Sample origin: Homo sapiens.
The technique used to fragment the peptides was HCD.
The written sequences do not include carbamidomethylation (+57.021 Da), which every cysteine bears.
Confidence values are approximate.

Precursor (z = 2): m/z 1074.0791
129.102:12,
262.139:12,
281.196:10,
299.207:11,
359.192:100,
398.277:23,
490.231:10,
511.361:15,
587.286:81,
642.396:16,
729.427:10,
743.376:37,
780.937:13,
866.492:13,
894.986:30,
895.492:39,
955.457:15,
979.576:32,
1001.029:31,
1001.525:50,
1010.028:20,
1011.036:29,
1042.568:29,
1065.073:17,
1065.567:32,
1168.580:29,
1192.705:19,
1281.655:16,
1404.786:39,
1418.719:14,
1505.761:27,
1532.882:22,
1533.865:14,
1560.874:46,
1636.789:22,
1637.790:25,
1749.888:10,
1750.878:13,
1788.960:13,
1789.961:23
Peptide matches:
1. KAVVLMSHLGRPDGVPMPDK (0.99)
Modified residues: none | Formula: C94H159N27O26S2 | Mass error: +2.1 ppm | Explained intensity: 93% | Stretches of unproven order: A2-V3, G10-R11, P12-D13, G14-V15
Fragment matches: y1-H2O (129.102); y2 (262.139); b3-H2O (281.196); b3 (299.207); y3 (359.192); b4 (398.277); y4 (490.231); b5 (511.361); y5 (587.286); b6 (642.396); b7 (729.427); y7 (743.376); b15++ (780.937); b8 (866.492); b17++ (894.986); b17++ isotope (895.492); y9 (955.457); b9 (979.576); b19++ (1001.029); y19-NH3++ (1001.525); y19++ (1010.028); precursor-H2O++ (1065.073); precursor-NH3++ (1065.567); y11 (1168.580); b11 (1192.705); y12 (1281.655); b13 (1404.786); y13 (1418.719); y14 (1505.761); a15 (1532.882); b15 (1560.874); y15 (1636.789); y15 isotope (1637.790); y16 (1749.888); y16 isotope (1750.878); b17 (1788.960); b17 isotope (1789.961)